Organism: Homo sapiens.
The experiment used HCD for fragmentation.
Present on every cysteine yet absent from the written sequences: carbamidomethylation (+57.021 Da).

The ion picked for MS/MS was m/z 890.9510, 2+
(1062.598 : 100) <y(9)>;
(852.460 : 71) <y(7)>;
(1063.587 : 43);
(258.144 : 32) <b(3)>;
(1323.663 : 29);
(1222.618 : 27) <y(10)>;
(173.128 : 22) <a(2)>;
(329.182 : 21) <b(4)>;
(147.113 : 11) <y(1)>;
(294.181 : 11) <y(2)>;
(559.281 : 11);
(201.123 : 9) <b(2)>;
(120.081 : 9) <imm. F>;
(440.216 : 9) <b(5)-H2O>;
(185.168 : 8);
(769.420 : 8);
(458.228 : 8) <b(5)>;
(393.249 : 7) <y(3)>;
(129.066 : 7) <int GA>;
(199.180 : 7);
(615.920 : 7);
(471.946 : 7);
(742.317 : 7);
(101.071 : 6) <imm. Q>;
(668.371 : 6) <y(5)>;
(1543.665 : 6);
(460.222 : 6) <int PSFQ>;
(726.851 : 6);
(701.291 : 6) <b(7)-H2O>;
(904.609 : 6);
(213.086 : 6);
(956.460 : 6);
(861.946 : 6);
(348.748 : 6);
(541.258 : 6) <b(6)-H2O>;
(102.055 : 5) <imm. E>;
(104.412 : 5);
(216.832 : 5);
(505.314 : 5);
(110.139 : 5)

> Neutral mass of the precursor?
Neutral mass = 2 × (m/z − 1.00728) = 1779.887 Da.

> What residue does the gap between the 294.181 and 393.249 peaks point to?
A residue mass of 99.068, that of valine (V), matches the observed gap of 99.068.

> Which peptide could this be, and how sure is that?
* SLGAETCPLPSFQVFK | 0.99

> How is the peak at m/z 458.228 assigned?
m/z 458.228, ion b(5), the first 5 residues (SLGAE), charge 1+.

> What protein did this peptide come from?
Protein transport protein Sec16A (SEC16A, O15027), residues 1791 to 1806.